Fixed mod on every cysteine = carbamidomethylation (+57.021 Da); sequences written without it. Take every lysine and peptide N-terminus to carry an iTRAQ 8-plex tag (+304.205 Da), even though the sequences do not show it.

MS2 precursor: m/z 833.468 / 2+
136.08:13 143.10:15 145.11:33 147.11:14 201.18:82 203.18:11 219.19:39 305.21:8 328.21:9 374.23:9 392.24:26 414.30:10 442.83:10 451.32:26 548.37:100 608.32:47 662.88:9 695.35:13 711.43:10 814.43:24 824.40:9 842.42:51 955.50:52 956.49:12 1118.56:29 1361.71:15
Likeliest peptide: STDSFLYPK (near certain)
Mods: only the fixed ones
Chemical formula: C63[13C]14H120N16[15N]2O22
Calculated monoisotopic mass: 1664.9235 Da
Matched intensity: 60%
Bond coverage: 7 of 8
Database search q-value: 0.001
Neutral mass: 1664.921 Da
Residues whose order the peaks leave open: T2-D3
Matched peaks: immonium Y = 136.08; whole tag = 305.21; b1 = 392.24; y1 = 451.32; y2 = 548.37; b3 = 608.32; b4 = 695.35; y3 = 711.43; a5 = 814.43; b5-H2O = 824.40; b5 = 842.42; b6 = 955.50; b7 = 1118.56

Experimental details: Digestion: trypsin. The mass spectrometer was Q Exactive.